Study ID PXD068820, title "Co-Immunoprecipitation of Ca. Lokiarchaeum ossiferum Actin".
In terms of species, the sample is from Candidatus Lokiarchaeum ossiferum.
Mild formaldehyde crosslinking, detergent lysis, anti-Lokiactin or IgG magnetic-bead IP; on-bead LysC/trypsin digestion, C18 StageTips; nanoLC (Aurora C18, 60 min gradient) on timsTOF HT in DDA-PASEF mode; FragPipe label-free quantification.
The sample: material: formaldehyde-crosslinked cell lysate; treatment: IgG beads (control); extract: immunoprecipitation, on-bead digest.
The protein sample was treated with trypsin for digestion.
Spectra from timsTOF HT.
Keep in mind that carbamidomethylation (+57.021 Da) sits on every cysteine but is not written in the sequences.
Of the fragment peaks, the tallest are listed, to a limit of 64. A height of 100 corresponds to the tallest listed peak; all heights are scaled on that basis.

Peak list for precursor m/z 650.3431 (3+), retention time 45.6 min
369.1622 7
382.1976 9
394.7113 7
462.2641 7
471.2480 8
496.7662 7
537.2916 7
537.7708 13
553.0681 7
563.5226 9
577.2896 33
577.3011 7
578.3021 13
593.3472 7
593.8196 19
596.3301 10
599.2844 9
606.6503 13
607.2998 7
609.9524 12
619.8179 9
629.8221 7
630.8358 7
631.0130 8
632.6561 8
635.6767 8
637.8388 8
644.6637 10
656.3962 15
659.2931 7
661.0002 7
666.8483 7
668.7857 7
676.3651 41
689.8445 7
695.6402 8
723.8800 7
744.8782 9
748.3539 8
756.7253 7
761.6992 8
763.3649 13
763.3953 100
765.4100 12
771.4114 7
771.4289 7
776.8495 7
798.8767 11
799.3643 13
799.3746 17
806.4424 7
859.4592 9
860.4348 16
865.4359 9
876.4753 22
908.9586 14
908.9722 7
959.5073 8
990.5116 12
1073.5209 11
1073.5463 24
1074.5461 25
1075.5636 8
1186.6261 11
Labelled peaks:
462.26 → y4
577.29 → y5
676.37 → y6
763.40 → y7
382.20 → y7++
876.48 → y8
990.51 → y9
656.40 → b6
771.43 → b7
959.51 → b9
1073.55 → b10
1186.63 → b11
593.82 → b11++
859.46 → y8-NH3
1074.55 → y10-NH3
537.29 → y10-H2O++
537.77 → y10-NH3++
744.88 → y14-NH3++
471.25 → b9-H2O++
644.66 → prec-NH3+++
Best hit: KIDSLVDSTNISVDLSSR (confidence 90%)
Monoisotopic mass: 1948.0113 Da | Intensity explained: 49% | Bond coverage: 8 of 17 | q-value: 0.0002 | Protein match: Uncharacterized protein (NEF87_003054, A0ABY6HWD5) | Residues: 21-38 | Protein's organism: Candidatus Lokiarchaeum